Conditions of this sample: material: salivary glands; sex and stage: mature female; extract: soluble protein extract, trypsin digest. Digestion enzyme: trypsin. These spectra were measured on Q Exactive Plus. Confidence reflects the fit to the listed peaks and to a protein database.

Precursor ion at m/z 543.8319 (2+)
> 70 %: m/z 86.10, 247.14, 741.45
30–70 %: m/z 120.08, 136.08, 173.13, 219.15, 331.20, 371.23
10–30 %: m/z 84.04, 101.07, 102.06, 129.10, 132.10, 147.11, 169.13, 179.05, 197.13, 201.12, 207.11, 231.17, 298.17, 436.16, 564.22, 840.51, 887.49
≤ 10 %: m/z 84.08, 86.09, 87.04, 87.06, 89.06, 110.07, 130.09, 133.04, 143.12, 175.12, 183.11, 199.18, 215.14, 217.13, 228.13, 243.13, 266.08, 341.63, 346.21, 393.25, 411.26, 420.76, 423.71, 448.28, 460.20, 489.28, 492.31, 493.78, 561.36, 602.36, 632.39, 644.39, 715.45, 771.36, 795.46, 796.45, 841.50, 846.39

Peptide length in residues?
It contains 10 residues.

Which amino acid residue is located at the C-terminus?
K, lysine.

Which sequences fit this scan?
FVVPVTLPSK
Estimated confidence: very strong, 99%

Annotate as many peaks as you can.
y1 (147.11), y3 (331.20), y6 (644.39), y7 (741.45), y7^2 (371.23), y8 (840.51), y8^2 (420.76), b2 (247.14), b3 (346.21), y1-H2O (129.10), y1-NH3 (130.09), a2 (219.15), internal VP-CO (169.13), internal VP (197.13), internal TL (215.14), internal PVT (298.17), internal PVTL (411.26), imm. K-NH3 (84.08), imm. L/I (86.10), imm. F (120.08)
Apparently also in the isolation window: SLGDLLTNVR [z=2] - y1 (175.12), b2 (201.12), y4 (489.28), y5 (602.36), y6 (715.45), y8 (887.49)